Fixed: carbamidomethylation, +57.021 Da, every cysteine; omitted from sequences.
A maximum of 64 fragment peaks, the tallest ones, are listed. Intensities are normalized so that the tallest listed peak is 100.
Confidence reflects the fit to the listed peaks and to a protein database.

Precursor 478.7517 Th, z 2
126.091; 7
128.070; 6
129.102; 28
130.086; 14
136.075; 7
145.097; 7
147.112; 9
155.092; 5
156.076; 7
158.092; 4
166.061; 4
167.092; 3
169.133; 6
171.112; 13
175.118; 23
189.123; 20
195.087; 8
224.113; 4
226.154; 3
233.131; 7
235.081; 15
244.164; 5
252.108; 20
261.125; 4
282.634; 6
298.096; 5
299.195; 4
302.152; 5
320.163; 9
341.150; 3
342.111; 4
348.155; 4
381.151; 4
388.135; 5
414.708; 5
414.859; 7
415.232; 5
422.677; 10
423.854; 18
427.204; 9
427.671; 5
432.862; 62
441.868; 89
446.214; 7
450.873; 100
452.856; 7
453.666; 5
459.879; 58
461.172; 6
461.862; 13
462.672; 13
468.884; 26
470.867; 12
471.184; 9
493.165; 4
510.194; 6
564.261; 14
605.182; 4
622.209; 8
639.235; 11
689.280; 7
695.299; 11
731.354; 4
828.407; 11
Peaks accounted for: y1-H2O (129.10), y1-NH3 (130.09), y1 (147.11), b2 (226.15), y2 (244.16), y7^2 (414.71), y6 (731.35), y7 (828.41)
Best match: KPTEEQPK - high
Calculated monoisotopic mass: 955.4975 Da
Mass error: -9.0 ppm
Explained intensity: 10%
Backbone bonds with an ion: 4 of 7
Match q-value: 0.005
Protein: Triadin (Trdn, E9Q9K5)
Order not fixed by the main ion series: T3-Q6

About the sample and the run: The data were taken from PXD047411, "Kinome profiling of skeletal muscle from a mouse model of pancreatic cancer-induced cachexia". Taxon: Mus musculus. The sample: strain: C57BL/6J; material: quadriceps muscle; extract: multiplexed kinase inhibitor bead enrichment. Digestion was done with trypsin. The instrument was Q Exactive HF, and the fragmentation method was HCD.